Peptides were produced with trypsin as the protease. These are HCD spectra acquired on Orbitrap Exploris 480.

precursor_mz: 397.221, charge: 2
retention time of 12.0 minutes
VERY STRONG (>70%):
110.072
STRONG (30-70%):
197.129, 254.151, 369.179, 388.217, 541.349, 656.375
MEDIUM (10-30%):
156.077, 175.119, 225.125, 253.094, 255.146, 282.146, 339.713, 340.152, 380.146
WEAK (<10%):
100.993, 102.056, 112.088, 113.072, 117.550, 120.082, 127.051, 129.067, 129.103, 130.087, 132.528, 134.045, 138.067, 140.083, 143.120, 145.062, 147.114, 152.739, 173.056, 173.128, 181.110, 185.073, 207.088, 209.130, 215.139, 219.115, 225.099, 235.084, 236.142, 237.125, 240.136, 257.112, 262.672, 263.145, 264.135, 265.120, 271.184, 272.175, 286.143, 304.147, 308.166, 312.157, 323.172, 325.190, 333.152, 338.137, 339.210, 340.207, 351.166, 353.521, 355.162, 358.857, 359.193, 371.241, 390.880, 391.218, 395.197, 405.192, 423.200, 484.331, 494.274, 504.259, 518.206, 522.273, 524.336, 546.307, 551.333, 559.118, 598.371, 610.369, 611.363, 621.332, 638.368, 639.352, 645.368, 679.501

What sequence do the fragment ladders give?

From precursor m/z 397.221 and charge 2+, the neutral mass comes to 792.427 Da.

Starting from water plus a proton (19.018), the y series reads from the C-terminus:
y1 175.119: +156.101 = R
y2 272.175: +97.056 = P
y3 371.241: +99.066 = V
y4 484.331: +113.090 = L/I
y5 541.349: +57.018 = G
y6 656.375: +115.026 = D
Beyond the last y ion, up to the whole peptide (MH+): 137.06 = H

b series, read from the N-terminus, starting from a proton (1.007):
b2 253.094: +252.087 = a gap, perhaps D + H
b4 423.200: +170.106 = a gap, perhaps A + V, or G + L/I
b5 522.273: +99.073 = V
Beyond the last b ion, up to the whole peptide (MH+, less water): 253.15 = a gap, perhaps P + R

Match: HDGLVPR, calculated mass 792.424 Da. Note that the steps do not separate L from I.

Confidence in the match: 0.99
Marked peaks: y1 = 175.12; y2 = 272.18; y3 = 371.24; y4 = 484.33; y5 = 541.35; y6 = 656.38; b2 = 253.09; b4 = 423.20; b5 = 522.27; y2-NH3 = 255.15; y6-H2O = 638.37; y6-NH3 = 639.35; b2-H2O = 235.08; b4-H2O = 405.19; b5-H2O = 504.26; a2 = 225.10; a5 = 494.27; prec-H2O²⁺ = 388.22; int DG-CO = 145.06; int DG = 173.06; int VP = 197.13; int DGL = 286.14; Imm-H = 110.07; Imm-R-NH3 = 112.09